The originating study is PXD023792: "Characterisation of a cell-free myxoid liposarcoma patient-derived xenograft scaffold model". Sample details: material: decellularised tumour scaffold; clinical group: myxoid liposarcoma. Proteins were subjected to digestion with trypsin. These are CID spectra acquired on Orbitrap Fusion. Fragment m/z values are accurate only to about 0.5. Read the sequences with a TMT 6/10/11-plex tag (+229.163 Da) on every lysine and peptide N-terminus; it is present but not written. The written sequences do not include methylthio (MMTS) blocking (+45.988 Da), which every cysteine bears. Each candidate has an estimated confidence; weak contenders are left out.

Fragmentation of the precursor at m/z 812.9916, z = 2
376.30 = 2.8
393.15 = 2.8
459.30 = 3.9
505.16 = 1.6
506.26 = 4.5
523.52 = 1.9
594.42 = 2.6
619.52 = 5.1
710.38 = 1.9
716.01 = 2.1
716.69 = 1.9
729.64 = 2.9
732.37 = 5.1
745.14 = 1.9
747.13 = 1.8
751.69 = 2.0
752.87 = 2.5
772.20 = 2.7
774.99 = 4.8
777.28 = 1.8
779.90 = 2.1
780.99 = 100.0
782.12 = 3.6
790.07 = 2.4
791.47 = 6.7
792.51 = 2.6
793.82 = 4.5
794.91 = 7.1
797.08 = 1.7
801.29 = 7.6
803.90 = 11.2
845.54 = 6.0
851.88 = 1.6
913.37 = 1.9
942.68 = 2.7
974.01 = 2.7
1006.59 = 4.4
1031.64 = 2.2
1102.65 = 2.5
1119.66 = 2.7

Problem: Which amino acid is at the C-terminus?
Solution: K, lysine.

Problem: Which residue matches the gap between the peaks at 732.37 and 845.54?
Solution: The spacing comes out at 113.17. That corresponds to leucine or isoleucine (L/I), residue mass 113.08.

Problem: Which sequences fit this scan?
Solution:
#1 YLILLQEM[+15.9949]K (99%)

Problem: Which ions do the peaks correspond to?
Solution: 803.90 precursor-H2O^2+, 845.54 b(5), 732.37 b(4), 619.52 b(3), 1006.59 y(6), 393.15 b(1), 376.30 y(1), 1119.66 y(7)

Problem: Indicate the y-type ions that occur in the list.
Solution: y1, y6 and y7.